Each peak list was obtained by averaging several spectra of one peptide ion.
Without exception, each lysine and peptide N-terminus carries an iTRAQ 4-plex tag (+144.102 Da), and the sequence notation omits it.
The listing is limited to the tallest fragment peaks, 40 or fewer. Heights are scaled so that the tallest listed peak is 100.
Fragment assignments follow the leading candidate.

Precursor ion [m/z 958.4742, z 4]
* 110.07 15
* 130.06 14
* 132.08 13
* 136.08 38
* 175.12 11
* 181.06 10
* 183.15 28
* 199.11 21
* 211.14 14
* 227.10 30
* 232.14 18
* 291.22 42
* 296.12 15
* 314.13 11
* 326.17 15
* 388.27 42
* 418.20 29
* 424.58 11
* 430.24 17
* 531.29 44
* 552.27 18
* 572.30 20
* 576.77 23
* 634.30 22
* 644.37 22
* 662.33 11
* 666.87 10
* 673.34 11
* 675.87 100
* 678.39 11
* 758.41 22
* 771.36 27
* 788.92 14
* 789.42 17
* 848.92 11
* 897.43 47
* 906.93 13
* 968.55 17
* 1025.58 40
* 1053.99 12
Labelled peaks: 175.12 (y1); 232.14 (y2); 418.20 (y4); 531.29 (y5); 644.37 (y6); 758.41 (y7); 968.55 (y9); 1025.58 (y10); 634.30 (b4); 771.36 (b5); 576.77 (b8++); 666.87 (y13-NH3++); 183.15 (internal-PI-CO); 199.11 (internal-PE-CO); 211.14 (internal-PI); 227.10 (internal-PE); 296.12 (internal-SPE-H2O); 314.13 (internal-SPE); 110.07 (immonium H)
Peptide matches:
1. MTEQHFPHPIQSFSPESMPEPLNGPINILGEGR	90%
PTMs: only the fixed ones | Calculated monoisotopic mass: 3829.8678 Da | Backbone bonds with an ion: 11 of 32 | Residues whose order the peaks leave open: M1-Q4, F6-H8, P9-N23, P25-I26, G30-E31

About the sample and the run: In terms of species, the sample is from Plasmodium falciparum. Fragmentation type: HCD.